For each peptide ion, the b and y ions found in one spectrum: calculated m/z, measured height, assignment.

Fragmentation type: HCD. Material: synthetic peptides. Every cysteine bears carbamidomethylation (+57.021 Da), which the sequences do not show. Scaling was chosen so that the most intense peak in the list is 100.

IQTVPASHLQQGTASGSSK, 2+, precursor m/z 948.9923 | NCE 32
• {"mz": 147.11, "int": 4} (y1)
• {"mz": 242.15, "int": 31} (b2)
• {"mz": 321.18, "int": 4} (y3)
• {"mz": 343.20, "int": 39} (b3)
• {"mz": 378.20, "int": 4} (y4)
• {"mz": 442.27, "int": 4} (b4)
• {"mz": 465.23, "int": 8} (y5)
• {"mz": 644.32, "int": 8} (y13^2)
• {"mz": 694.34, "int": 10} (y8)
• {"mz": 728.36, "int": 53} (y15^2)
• {"mz": 777.90, "int": 11} (y16^2)
• {"mz": 822.40, "int": 6} (y9)
• {"mz": 828.42, "int": 8} (y17^2)
• {"mz": 947.53, "int": 4} (b9)
• {"mz": 950.45, "int": 10} (y10)
• {"mz": 1063.54, "int": 6} (y11)
• {"mz": 1200.60, "int": 10} (y12)
• {"mz": 1287.63, "int": 8} (y13)
• {"mz": 1358.67, "int": 6} (y14)
• {"mz": 1455.72, "int": 100} (y15)
• {"mz": 1655.83, "int": 6} (y17)

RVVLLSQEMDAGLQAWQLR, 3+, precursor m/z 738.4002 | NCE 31
• {"mz": 175.12, "int": 28} (y1)
• {"mz": 256.18, "int": 5} (b2)
• {"mz": 288.20, "int": 27} (y2)
• {"mz": 291.21, "int": 5} (b5^2)
• {"mz": 334.73, "int": 2} (b6^2)
• {"mz": 355.25, "int": 20} (b3)
• {"mz": 398.76, "int": 4} (b7^2)
• {"mz": 401.22, "int": 4} (y6^2)
• {"mz": 416.26, "int": 38} (y3)
• {"mz": 457.76, "int": 2} (y7^2)
• {"mz": 463.28, "int": 18} (b8^2)
• {"mz": 468.33, "int": 34} (b4)
• {"mz": 521.79, "int": 2} (y9^2)
• {"mz": 581.41, "int": 80} (b5)
• {"mz": 586.31, "int": 16} (b10^2)
• {"mz": 602.34, "int": 73} (y4)
• {"mz": 621.83, "int": 7} (b11^2)
• {"mz": 650.34, "int": 9} (b12^2)
• {"mz": 668.45, "int": 27} (b6)
• {"mz": 673.38, "int": 95} (y5)
• {"mz": 706.88, "int": 3} (b13^2)
• {"mz": 796.50, "int": 39} (b7)
• {"mz": 801.44, "int": 100} (y6)
• {"mz": 806.43, "int": 10} (b15^2)
• {"mz": 914.52, "int": 21} (y7)
• {"mz": 925.55, "int": 60} (b8)
• {"mz": 971.54, "int": 73} (y8)
• {"mz": 1042.58, "int": 28} (y9)
• {"mz": 1056.59, "int": 10} (b9)
• {"mz": 1157.61, "int": 32} (y10)
• {"mz": 1171.61, "int": 31} (b10)
• {"mz": 1242.65, "int": 10} (b11)
• {"mz": 1288.65, "int": 11} (y11)
• {"mz": 1299.67, "int": 44} (b12)
• {"mz": 1412.76, "int": 12} (b13)
• {"mz": 1417.69, "int": 5} (y12)
• {"mz": 1540.82, "int": 2} (b14)
• {"mz": 1611.85, "int": 4} (b15)

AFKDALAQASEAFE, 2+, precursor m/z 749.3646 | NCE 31
• {"mz": 148.06, "int": 34} (y1)
• {"mz": 219.11, "int": 23} (b2)
• {"mz": 295.13, "int": 100} (y2)
• {"mz": 347.21, "int": 3} (b3)
• {"mz": 366.17, "int": 10} (y3)
• {"mz": 423.23, "int": 12} (b8^2)
• {"mz": 458.75, "int": 10} (b9^2)
• {"mz": 462.23, "int": 11} (b4)
• {"mz": 495.21, "int": 4} (y4)
• {"mz": 502.26, "int": 5} (b10^2)
• {"mz": 533.27, "int": 17} (b5)
• {"mz": 566.79, "int": 8} (b11^2)
• {"mz": 582.24, "int": 4} (y5)
• {"mz": 602.30, "int": 7} (b12^2)
• {"mz": 646.36, "int": 29} (b6)
• {"mz": 717.39, "int": 26} (b7)
• {"mz": 781.34, "int": 4} (y7)
• {"mz": 845.45, "int": 19} (b8)
• {"mz": 852.37, "int": 3} (y8)
• {"mz": 916.49, "int": 17} (b9)
• {"mz": 1003.52, "int": 6} (b10)
• {"mz": 1132.56, "int": 12} (b11)
• {"mz": 1203.60, "int": 28} (b12)
• {"mz": 1279.62, "int": 2} (y12)
• {"mz": 1350.67, "int": 1} (b13)

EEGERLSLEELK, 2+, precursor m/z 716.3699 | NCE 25
• {"mz": 147.11, "int": 41} (y1)
• {"mz": 259.09, "int": 6} (b2)
• {"mz": 260.20, "int": 64} (y2)
• {"mz": 389.24, "int": 14} (y3)
• {"mz": 494.30, "int": 3} (y8^2)
• {"mz": 518.28, "int": 7} (y4)
• {"mz": 522.25, "int": 8} (b9^2)
• {"mz": 586.78, "int": 25} (b10^2)
• {"mz": 587.33, "int": 40} (y10^2)
• {"mz": 601.26, "int": 2} (b5)
• {"mz": 631.37, "int": 3} (y5)
• {"mz": 643.32, "int": 7} (b11^2)
• {"mz": 651.85, "int": 38} (y11^2)
• {"mz": 718.40, "int": 8} (y6)
• {"mz": 801.37, "int": 4} (b7)
• {"mz": 831.48, "int": 3} (y7)
• {"mz": 914.46, "int": 10} (b8)
• {"mz": 1043.50, "int": 31} (b9)
• {"mz": 1172.54, "int": 100} (b10)
• {"mz": 1285.63, "int": 51} (b11)

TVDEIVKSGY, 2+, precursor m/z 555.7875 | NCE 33
• {"mz": 182.08, "int": 45} (y1)
• {"mz": 201.12, "int": 76} (b2)
• {"mz": 239.10, "int": 7} (y2)
• {"mz": 316.15, "int": 27} (b3)
• {"mz": 326.13, "int": 5} (y3)
• {"mz": 445.19, "int": 20} (b4)
• {"mz": 454.23, "int": 100} (y4)
• {"mz": 465.25, "int": 11} (b9^2)
• {"mz": 553.30, "int": 73} (y5)
• {"mz": 558.28, "int": 7} (b5)
• {"mz": 666.38, "int": 32} (y6)
• {"mz": 795.42, "int": 20} (y7)
• {"mz": 910.45, "int": 91} (y8)

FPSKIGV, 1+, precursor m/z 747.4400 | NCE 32
• {"mz": 245.13, "int": 39} (b2)
• {"mz": 288.19, "int": 4} (y3)
• {"mz": 332.16, "int": 27} (b3)
• {"mz": 416.29, "int": 27} (y4)
• {"mz": 460.26, "int": 89} (b4)
• {"mz": 503.32, "int": 9} (y5)
• {"mz": 573.34, "int": 100} (b5)
• {"mz": 600.37, "int": 24} (y6)
• {"mz": 630.36, "int": 19} (b6)

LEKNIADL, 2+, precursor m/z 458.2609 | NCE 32
• {"mz": 132.10, "int": 100} (y1)
• {"mz": 243.13, "int": 29} (b2)
• {"mz": 247.13, "int": 88} (y2)
• {"mz": 299.68, "int": 2} (b5^2)
• {"mz": 318.17, "int": 4} (y3)
• {"mz": 335.20, "int": 2} (b6^2)
• {"mz": 371.23, "int": 10} (b3)
• {"mz": 392.71, "int": 8} (b7^2)
• {"mz": 485.27, "int": 55} (b4)
• {"mz": 545.29, "int": 3} (y5)
• {"mz": 598.36, "int": 31} (b5)
• {"mz": 669.39, "int": 20} (b6)
• {"mz": 673.39, "int": 49} (y6)
• {"mz": 784.42, "int": 29} (b7)
• {"mz": 802.43, "int": 26} (y7)

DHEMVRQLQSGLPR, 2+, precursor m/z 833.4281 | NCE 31
• {"mz": 175.12, "int": 3} (y1)
• {"mz": 253.09, "int": 4} (b2)
• {"mz": 272.17, "int": 3} (y2)
• {"mz": 382.14, "int": 3} (b3)
• {"mz": 612.24, "int": 2} (b5)
• {"mz": 641.30, "int": 1} (b11^2)
• {"mz": 642.86, "int": 7} (y11^2)
• {"mz": 697.85, "int": 2} (b12^2)
• {"mz": 707.39, "int": 1} (y12^2)
• {"mz": 768.35, "int": 2} (b6)
• {"mz": 775.91, "int": 100} (y13^2)
• {"mz": 898.51, "int": 3} (y8)
• {"mz": 1394.68, "int": 4} (b12)

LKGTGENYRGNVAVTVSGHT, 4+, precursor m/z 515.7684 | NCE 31
• {"mz": 120.07, "int": 14} (y1)
• {"mz": 242.19, "int": 11} (b2)
• {"mz": 250.63, "int": 3} (y5^2)
• {"mz": 257.12, "int": 17} (y2)
• {"mz": 299.21, "int": 1} (b3)
• {"mz": 301.15, "int": 8} (y6^2)
• {"mz": 314.15, "int": 12} (y3)
• {"mz": 350.68, "int": 2} (y7^2)
• {"mz": 397.54, "int": 4} (b11^3)
• {"mz": 400.26, "int": 2} (b4)
• {"mz": 401.18, "int": 64} (y4)
• {"mz": 430.56, "int": 1} (b12^3)
• {"mz": 454.24, "int": 8} (y13^3)
• {"mz": 500.25, "int": 42} (y5)
• {"mz": 510.27, "int": 16} (b9^2)
• {"mz": 520.94, "int": 5} (b15^3)
• {"mz": 521.27, "int": 3} (y11^2)
• {"mz": 586.32, "int": 2} (b6)
• {"mz": 595.80, "int": 79} (b11^2)
• {"mz": 599.32, "int": 1} (y12^2)
• {"mz": 601.29, "int": 71} (y6)
• {"mz": 645.33, "int": 100} (b12^2)
• {"mz": 680.85, "int": 98} (y13^2)
• {"mz": 700.36, "int": 28} (y7)
• {"mz": 730.39, "int": 24} (b14^2)
• {"mz": 771.40, "int": 3} (y8)
• {"mz": 780.91, "int": 6} (b15^2)
• {"mz": 1190.59, "int": 1} (b11)

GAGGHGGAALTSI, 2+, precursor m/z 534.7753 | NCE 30
• {"mz": 110.07, "int": 3} (imm. H)
• {"mz": 132.10, "int": 35} (y1)
• {"mz": 219.13, "int": 100} (y2)
• {"mz": 318.65, "int": 3} (b9^2)
• {"mz": 320.18, "int": 19} (y3)
• {"mz": 375.19, "int": 12} (b10^2)
• {"mz": 380.17, "int": 8} (b5)
• {"mz": 425.71, "int": 16} (b11^2)
• {"mz": 469.23, "int": 5} (b12^2)
• {"mz": 565.25, "int": 14} (b8)
• {"mz": 636.28, "int": 51} (b9)
• {"mz": 749.37, "int": 88} (b10)
• {"mz": 850.42, "int": 59} (b11)
• {"mz": 937.45, "int": 16} (b12)

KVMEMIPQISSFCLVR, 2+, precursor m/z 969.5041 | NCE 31
• {"mz": 175.12, "int": 2} (y1)
• {"mz": 228.17, "int": 1} (b2)
• {"mz": 359.21, "int": 2} (b3)
• {"mz": 488.25, "int": 3} (b4)
• {"mz": 603.82, "int": 3} (y10^2)
• {"mz": 619.29, "int": 10} (b5)
• {"mz": 732.38, "int": 29} (b6)
• {"mz": 781.40, "int": 2} (y6)
• {"mz": 868.43, "int": 7} (y7)
• {"mz": 981.52, "int": 3} (y8)
• {"mz": 1070.57, "int": 1} (b9)
• {"mz": 1109.58, "int": 2} (y9)
• {"mz": 1206.63, "int": 100} (y10)
• {"mz": 1319.71, "int": 8} (y11)
• {"mz": 1450.75, "int": 5} (y12)
• {"mz": 1579.80, "int": 3} (y13)
• {"mz": 1710.84, "int": 2} (y14)
• {"mz": 1809.91, "int": 1} (y15)

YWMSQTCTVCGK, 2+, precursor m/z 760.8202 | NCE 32
• {"mz": 147.11, "int": 6} (y1)
• {"mz": 204.13, "int": 15} (y2)
• {"mz": 350.15, "int": 100} (b2)
• {"mz": 364.16, "int": 56} (y3)
• {"mz": 463.23, "int": 16} (y4)
• {"mz": 481.19, "int": 5} (b3)
• {"mz": 564.28, "int": 16} (y5)
• {"mz": 568.22, "int": 3} (b4)
• {"mz": 724.31, "int": 20} (y6)
• {"mz": 825.36, "int": 40} (y7)
• {"mz": 953.42, "int": 12} (y8)
• {"mz": 1040.45, "int": 67} (y9)
• {"mz": 1171.49, "int": 69} (y10)
• {"mz": 1357.57, "int": 3} (y11)